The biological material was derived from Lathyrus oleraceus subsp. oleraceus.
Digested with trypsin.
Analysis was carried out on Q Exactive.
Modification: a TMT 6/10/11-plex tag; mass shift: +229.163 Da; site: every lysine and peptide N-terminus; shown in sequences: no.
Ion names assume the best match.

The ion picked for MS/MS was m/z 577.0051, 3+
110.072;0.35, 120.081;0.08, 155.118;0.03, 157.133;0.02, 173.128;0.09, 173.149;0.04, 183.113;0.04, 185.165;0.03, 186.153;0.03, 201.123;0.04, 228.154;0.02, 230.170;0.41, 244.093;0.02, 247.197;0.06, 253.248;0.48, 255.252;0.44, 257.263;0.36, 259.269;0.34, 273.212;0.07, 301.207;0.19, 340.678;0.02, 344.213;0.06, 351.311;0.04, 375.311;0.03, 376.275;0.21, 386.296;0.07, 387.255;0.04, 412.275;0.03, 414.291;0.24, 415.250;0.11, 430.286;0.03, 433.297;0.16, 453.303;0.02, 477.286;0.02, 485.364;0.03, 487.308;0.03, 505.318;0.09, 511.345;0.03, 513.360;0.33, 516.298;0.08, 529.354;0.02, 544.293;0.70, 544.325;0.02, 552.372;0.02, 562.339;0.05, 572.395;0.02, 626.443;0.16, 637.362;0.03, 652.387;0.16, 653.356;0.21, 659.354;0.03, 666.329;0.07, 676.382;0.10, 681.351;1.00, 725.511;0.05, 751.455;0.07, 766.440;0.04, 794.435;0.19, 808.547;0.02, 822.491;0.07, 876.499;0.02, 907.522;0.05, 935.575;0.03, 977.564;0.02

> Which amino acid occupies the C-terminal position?
Lysine, written K.

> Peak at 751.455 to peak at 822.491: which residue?
Gap of 71.036 observed, consistent with residue mass 71.037 for alanine (A).

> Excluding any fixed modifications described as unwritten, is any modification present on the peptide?
None to report.

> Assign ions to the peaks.
681.351: b4
544.293: b3
230.170: cleaved tag
110.072: immonium H
653.356: a4
376.275: y1
794.435: b5
652.387: y3
415.250: b2
505.318: y2
516.298: a3
120.081: immonium F
822.491: y5
751.455: y4
344.213: b1
907.522: b6
766.440: a5
387.255: a2
935.575: y6
487.308: y2-H2O

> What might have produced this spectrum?
NAEHLLAVFEK (confidence 0.99)

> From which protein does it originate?
Spermatogenesis-associated protein 20-like TRX domain-containing protein (KIW84_031038, A0A9D4XUR5, Pisum sativum), residues 663 to 673.

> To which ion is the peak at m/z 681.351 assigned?
m/z 681.351 is b4: the first 4 residues (NAEH), charge 1+.

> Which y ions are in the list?
y1, y2, y3, y4, y5 and y6.